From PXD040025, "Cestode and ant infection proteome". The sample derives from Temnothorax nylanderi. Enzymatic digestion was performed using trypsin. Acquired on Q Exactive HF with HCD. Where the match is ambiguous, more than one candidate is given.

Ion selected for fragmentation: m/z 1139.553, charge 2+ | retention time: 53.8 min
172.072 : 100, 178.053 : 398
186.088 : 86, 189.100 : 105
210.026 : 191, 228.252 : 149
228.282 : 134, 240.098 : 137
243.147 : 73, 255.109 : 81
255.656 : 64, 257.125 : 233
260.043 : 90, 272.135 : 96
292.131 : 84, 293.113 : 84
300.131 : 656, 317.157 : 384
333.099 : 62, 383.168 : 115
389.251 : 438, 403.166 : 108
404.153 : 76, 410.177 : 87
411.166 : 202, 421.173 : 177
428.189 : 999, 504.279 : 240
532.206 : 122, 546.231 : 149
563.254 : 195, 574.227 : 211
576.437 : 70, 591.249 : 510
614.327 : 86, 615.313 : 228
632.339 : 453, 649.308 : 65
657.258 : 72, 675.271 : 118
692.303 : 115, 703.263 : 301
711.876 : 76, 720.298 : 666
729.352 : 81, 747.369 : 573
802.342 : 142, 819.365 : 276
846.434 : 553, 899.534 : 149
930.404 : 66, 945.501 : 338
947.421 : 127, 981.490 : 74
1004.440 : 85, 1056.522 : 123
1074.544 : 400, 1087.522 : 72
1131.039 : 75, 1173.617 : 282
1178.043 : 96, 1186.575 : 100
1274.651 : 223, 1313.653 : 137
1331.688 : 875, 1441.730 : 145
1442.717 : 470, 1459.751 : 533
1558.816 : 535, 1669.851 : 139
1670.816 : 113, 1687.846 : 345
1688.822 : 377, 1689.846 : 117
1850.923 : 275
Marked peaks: y4 = 389.251 | y5 +D = 504.279 | y6 +Q = 632.339 | y7 +D = 747.369 | y8 +V = 846.434 | y9 +V = 945.501 | y10 +E = 1074.544 | y11 +V = 1173.617 | y12 +T = 1274.651 | y13 +G = 1331.688 | y14 +Q = 1459.751 | y15 +V = 1558.816 | y16 +E = 1687.846 | y17 +Y = 1850.923 | b2 +[+57.0215]-GG = 172.072 | b3 +Q = 300.131 | b4 +Q = 428.189 | b5 +Y = 591.249 | b6 +E = 720.298 | b7 +V = 819.365 | b8 +Q = 947.421 | b9 +G = 1004.440 | y6-H2O = 614.327 | y6-NH3 = 615.313 | y7-H2O = 729.352 | y10-H2O = 1056.522 | y13-H2O = 1313.653 | y14-H2O = 1441.730 | y14-NH3 = 1442.717 | y16-H2O = 1669.851 | y16-NH3 = 1670.816 | y18-NH3 2+ = 981.490 | b4-H2O = 410.177 | b4-NH3 = 411.166 | b5-NH3 = 574.227 | b6-NH3 = 703.263 | b7-NH3 = 802.342 | b8-NH3 = 930.404 | a3 = 272.135 | a6 = 692.303 | precursor-NH3 2+ = 1131.039 | int GQ = 186.088 | int GGK = 243.147 | int QQ = 257.125 | int QY = 292.131 | int YE = 293.113 | int QYE = 421.173
Best match: [+57.0215]-GGQQYEVQGTVEVVDQDGGKK
Confidence: about even, 55%
Alternative assignments: anything else (about even, 45%)
Measured neutral mass: 2277.091 Da